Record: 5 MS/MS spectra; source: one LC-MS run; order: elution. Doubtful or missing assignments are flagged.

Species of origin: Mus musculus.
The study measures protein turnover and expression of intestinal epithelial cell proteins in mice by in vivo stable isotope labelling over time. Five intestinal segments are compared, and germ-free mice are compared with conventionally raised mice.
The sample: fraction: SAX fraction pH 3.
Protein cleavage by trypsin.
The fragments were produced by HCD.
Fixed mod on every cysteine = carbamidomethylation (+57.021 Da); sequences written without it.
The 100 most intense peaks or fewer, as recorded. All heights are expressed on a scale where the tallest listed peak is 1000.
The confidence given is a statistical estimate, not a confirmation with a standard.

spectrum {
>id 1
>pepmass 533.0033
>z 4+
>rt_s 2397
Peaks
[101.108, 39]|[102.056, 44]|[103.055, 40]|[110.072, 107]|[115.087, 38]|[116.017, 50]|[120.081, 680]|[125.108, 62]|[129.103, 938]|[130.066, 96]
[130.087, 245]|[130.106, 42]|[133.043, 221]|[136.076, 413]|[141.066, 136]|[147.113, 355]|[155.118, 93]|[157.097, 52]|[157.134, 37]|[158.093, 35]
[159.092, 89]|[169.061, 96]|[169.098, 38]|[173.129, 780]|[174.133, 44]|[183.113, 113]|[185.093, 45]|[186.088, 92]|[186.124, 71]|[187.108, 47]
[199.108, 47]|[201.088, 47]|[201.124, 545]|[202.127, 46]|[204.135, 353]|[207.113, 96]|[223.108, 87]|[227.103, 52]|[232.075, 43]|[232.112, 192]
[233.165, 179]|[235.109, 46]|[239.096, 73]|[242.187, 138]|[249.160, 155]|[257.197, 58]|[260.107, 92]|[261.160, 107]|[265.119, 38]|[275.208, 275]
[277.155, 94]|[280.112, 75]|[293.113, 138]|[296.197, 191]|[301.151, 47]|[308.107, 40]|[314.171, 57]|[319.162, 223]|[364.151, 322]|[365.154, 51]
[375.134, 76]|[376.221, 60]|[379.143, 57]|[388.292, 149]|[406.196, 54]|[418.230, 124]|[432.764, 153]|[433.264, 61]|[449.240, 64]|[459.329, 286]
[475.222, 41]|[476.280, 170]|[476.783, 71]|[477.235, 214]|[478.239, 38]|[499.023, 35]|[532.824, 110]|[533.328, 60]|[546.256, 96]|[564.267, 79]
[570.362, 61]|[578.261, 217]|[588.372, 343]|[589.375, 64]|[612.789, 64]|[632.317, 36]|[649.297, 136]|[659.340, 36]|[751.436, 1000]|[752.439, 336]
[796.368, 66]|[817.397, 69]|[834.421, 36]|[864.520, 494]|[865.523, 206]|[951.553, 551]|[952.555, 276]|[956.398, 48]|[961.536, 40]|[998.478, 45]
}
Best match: ANSTRTWKEVCFACVDGK
Posterior probability: 99%
Fragment ions: 147.113: y1+, 204.135: y2+, 319.162: y3+, 418.230: y4+, 578.261: y5+, 649.297: y6+, 796.368: y7+, 956.398: y8+, 186.088: b2+, 817.397: b7+, 129.103: y1-H2O+, 130.087: y1-NH3+, 186.124: y2-H2O+, 187.108: y2-NH3+, 301.151: y3-H2O+, 169.061: b2-NH3+, 158.093: a2+, 375.134: int. CVD, 379.143: int. CFA, 101.108: imm K, 102.056: imm E, 120.081: imm F, 133.043: imm C(cam), 159.092: imm W, 130.106: y1-H2O+ isotope
Apparently also in the isolation window: LSIYEALKK, charge 2, m/z 532.82; its peaks: 201.124: b2+, 275.208: y2+, 388.292: y3+, 459.329: y4+, 588.372: y5+, 751.436: y6+, 864.520: y7+, 951.553: y8+

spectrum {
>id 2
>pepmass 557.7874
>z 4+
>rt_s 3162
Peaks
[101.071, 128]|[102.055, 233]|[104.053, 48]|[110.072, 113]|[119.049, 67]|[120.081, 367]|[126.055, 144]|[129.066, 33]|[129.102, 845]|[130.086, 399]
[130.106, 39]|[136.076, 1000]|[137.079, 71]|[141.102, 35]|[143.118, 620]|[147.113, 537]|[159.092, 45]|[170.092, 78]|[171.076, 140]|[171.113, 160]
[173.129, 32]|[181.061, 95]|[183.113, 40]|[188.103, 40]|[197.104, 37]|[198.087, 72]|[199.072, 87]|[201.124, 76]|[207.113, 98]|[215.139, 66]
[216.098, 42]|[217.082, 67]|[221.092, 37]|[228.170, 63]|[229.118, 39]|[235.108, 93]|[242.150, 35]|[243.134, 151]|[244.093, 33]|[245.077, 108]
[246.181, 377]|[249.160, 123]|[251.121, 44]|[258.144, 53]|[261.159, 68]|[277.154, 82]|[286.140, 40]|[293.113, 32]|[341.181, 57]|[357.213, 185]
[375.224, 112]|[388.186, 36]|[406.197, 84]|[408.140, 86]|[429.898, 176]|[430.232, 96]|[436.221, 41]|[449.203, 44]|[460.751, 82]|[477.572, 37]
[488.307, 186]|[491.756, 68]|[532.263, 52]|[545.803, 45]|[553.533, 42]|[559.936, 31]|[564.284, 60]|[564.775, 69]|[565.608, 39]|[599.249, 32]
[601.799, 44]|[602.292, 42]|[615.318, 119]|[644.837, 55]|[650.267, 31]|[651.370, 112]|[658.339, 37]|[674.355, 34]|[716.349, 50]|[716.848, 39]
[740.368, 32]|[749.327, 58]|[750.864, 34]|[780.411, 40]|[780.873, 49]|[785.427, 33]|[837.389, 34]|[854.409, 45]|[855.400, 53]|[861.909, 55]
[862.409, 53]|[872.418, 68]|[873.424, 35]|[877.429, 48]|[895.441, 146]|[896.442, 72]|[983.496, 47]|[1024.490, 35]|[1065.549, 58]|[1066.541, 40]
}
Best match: QSGLGREGSKYGIDEYLEVK
Posterior probability: 99%
Fragment ions: 147.113: y1+, 246.181: y2+, 375.224: y3+, 488.307: y4+, 651.370: y5+, 780.411: y6+, 895.441: y7+, 1065.549: y9+, 216.098: b2+, 872.418: b9+, 129.102: y1-H2O+, 130.086: y1-NH3+, 228.170: y2-H2O+, 357.213: y3-H2O+, 877.429: y7-H2O+, 198.087: b2-H2O+, 199.072: b2-NH3+, 854.409: b9-H2O+, 855.400: b9-NH3+, 983.496: b10-NH3+, 491.756: b10-H2O++, 601.799: b12-H2O++, 602.292: b12-NH3++, 658.339: b13-H2O++, 716.349: b14-NH3++, 780.873: b15-NH3++, 861.909: b16-H2O++, 101.071: a1+, 188.103: a2+, 553.533: p-NH3++++, 143.118: int. GL-CO, 171.113: int. GL, 201.124: int. ID-CO, 215.139: int. LE-CO, 217.082: int. DE-CO, 221.092: int. YG, 229.118: int. ID, 243.134: int. LE, 245.077: int. DE, 249.160: int. YL-CO, 258.144: int. SGL, 277.154: int. YL, 286.140: int. GID, 293.113: int. EY, 388.186: int. EYL-H2O, 406.197: int. EYL, 408.140: int. DEY, 436.221: int. GSKY, 449.203: int. YGID, 102.055: imm E, 136.076: imm Y, 130.106: y1-H2O+ isotope, 137.079: imm Y isotope, 716.848: b14-NH3++ isotope, 862.409: b16-H2O++ isotope, 873.424: b9+ isotope, 896.442: y7+ isotope

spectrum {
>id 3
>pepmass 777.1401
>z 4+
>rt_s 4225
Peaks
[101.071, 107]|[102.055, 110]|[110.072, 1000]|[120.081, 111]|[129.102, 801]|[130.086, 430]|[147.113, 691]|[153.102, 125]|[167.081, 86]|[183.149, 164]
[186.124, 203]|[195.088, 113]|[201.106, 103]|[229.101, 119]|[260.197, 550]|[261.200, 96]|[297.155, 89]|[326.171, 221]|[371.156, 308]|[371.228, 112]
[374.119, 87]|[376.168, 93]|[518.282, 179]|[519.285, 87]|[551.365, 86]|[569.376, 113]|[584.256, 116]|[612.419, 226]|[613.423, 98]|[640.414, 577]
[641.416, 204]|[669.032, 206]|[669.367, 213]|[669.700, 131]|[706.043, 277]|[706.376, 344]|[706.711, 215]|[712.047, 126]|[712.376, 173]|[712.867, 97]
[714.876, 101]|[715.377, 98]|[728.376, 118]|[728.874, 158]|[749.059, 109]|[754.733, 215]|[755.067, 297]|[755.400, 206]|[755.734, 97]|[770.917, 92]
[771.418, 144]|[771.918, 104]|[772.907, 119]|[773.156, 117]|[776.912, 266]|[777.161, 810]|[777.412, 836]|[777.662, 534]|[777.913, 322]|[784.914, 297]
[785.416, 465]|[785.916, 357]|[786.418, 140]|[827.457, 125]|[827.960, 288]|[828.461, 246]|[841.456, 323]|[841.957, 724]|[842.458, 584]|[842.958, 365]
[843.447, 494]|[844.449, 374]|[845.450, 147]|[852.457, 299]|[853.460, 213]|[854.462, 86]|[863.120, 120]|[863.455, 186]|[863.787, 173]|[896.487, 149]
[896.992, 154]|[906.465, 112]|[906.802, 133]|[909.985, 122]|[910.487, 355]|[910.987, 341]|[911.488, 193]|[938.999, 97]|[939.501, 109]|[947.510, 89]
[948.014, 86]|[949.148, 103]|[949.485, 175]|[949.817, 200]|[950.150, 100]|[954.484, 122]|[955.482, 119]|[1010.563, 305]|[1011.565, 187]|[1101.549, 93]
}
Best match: RVIISAPSADAPMFVM[Oxidation]GVNHEKYDNSLK
Posterior probability: 70%
Also possible: RVIISAPSADAPM[Oxidation]FVMGVNHEKYDNSLK (20%)
These differ only in where the modification sits.
Fragment ions (best match): 147.113: y1+, 260.197: y2+, 569.376: b5+, 640.414: b6+, 1010.563: b10+, 129.102: y1-H2O+, 130.086: y1-NH3+, 120.081: b2-NH3++, 551.365: b5-H2O+, 612.419: a6+, 371.156: int. PSAD, 376.168: int. PMF, 102.055: imm E, 110.072: imm H, 261.200: y2+ isotope, 613.423: a6+ isotope, 641.416: b6+ isotope, 1011.565: b10+ isotope

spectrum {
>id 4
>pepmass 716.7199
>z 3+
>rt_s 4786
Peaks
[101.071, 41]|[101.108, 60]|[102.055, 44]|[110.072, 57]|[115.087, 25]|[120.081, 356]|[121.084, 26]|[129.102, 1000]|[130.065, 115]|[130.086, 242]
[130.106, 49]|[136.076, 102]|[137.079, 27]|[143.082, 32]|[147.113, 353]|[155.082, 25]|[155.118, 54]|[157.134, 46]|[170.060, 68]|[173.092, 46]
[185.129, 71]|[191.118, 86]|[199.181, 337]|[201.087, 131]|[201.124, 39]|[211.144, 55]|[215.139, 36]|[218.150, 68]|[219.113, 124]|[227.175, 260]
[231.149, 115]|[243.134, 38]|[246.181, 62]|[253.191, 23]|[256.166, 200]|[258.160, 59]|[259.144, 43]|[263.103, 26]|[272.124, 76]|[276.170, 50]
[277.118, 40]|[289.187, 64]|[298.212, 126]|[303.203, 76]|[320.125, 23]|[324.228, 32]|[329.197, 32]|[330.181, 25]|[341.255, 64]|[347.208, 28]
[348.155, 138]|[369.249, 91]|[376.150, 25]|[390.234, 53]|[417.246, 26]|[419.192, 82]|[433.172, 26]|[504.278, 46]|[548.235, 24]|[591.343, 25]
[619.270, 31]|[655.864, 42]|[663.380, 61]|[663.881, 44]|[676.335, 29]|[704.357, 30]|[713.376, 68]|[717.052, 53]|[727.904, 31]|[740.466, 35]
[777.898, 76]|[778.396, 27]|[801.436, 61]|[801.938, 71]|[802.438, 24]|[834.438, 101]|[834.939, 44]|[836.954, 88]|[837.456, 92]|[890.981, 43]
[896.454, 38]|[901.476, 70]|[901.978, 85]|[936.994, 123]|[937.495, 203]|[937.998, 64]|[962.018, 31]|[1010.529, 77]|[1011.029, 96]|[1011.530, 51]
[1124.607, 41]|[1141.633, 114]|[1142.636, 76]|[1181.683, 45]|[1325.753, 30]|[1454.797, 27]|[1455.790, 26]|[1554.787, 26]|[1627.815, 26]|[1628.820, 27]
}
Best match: KFAEAFEAIPRALAENSGVK
Posterior probability: 99%
Fragment ions: 147.113: y1+, 246.181: y2+, 303.203: y3+, 390.234: y4+, 504.278: y5+, 704.357: y7+, 1141.633: y11+, 1325.753: y13+, 663.380: y13++, 1454.797: y14+, 727.904: y14++, 801.436: y15++, 836.954: y16++, 901.476: y17++, 936.994: y18++, 1010.529: y19++, 276.170: b2+, 347.208: b3+, 129.102: y1-H2O+, 130.086: y1-NH3+, 1124.607: y11-NH3+, 258.160: b2-H2O+, 259.144: b2-NH3+, 329.197: b3-H2O+, 330.181: b3-NH3+, 101.108: a1+, 256.166: int. ALA, 272.124: int. AEA, 348.155: int. FAE, 419.192: int. FAEA, 102.055: imm E, 120.081: imm F, 121.084: imm F isotope, 130.106: y1-H2O+ isotope, 663.881: y13++ isotope, 801.938: y15++ isotope, 802.438: y15++ 2nd isotope, 837.456: y16++ isotope, 901.978: y17++ isotope, 937.495: y18++ isotope, 937.998: y18++ 2nd isotope, 1011.029: y19++ isotope, 1011.530: y19++ 2nd isotope, 1142.636: y11+ isotope, 1455.790: y14+ isotope

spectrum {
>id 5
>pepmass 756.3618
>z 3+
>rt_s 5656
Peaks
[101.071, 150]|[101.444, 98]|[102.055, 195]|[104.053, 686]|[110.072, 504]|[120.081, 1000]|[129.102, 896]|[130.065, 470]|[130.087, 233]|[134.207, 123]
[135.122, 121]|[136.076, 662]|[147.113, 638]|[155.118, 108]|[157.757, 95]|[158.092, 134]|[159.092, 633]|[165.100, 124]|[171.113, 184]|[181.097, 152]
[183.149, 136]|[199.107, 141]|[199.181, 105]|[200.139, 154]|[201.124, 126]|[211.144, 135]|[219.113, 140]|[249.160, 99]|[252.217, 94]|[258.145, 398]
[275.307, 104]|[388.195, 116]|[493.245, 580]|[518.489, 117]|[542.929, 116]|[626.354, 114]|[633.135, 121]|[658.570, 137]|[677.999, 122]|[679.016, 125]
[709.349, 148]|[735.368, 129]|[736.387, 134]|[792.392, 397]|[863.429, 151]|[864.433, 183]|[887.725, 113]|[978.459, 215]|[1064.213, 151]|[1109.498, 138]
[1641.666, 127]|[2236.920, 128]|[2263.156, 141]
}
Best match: AKTDLPTWSAAM[Oxidation]DAGLESMQK
Posterior probability: 80%
Also possible: AKTDLPTW[Oxidation]SAAMDAGLESMQK (10%)
These differ only in where the modification sits.
Fragment ions (best match): 147.113: y1+, 493.245: y4+, 735.368: y6+, 792.392: y7+, 863.429: y8+, 978.459: y9+, 200.139: b2+, 626.354: b6+, 129.102: y1-H2O+, 130.087: y1-NH3+, 258.145: y2-NH3+, 101.071: imm Q, 102.055: imm E, 104.053: imm M, 159.092: imm W